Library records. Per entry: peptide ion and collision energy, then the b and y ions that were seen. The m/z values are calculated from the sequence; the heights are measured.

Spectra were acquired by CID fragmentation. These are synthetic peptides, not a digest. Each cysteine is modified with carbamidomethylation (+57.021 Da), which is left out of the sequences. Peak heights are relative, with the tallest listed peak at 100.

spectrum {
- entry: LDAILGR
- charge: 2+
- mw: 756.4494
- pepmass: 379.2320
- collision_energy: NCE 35
175.119,2.0% y1
229.118,54.0% b2
229.658,6.0% y4(2+)
232.140,25.0% y2
265.176,1.0% y5(2+)
300.155,25.0% b3
345.224,81.0% y3
413.239,28.0% b4
458.309,27.0% y4
526.324,13.0% b5
529.346,100.0% y5
583.345,1.0% b6
644.373,12.0% y6
}

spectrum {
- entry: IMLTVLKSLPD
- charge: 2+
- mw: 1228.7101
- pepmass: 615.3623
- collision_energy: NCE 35
231.098,57.1% y2
245.132,9.2% b2
344.182,4.1% y3
358.216,6.1% b3
400.259,1.0% b7(2+)
431.214,4.1% y4
436.758,1.0% y8(2+)
443.775,1.0% b8(2+)
459.264,7.1% b4
493.300,8.2% y9(2+)
500.317,8.2% b9(2+)
548.844,19.4% b10(2+)
558.332,55.1% b5
559.309,52.1% y5
671.416,10.2% b6
672.393,57.1% y6
771.461,15.3% y7
799.511,9.2% b7
872.509,20.4% y8
886.543,5.1% b8
985.593,30.6% y9
999.627,100.0% b9
1116.633,4.1% y10
}

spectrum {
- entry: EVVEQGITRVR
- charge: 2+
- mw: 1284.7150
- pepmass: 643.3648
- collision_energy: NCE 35
229.118,21.0% b2
274.187,9.0% y2
322.714,2.0% y5(2+)
328.187,5.0% b3
351.224,8.0% y6(2+)
415.254,93.0% y7(2+)
430.288,5.0% y3
457.229,7.0% b4
479.775,20.0% y8(2+)
506.775,2.0% b9(2+)
529.309,34.0% y9(2+)
531.336,11.0% y4
556.309,6.0% b10(2+)
578.844,100.0% y10(2+)
585.288,4.0% b5
701.442,21.0% y6
755.393,4.0% b7
829.500,13.0% y7
958.543,8.0% y8
1012.542,18.0% b9
1057.611,3.0% y9
1111.611,34.0% b10
}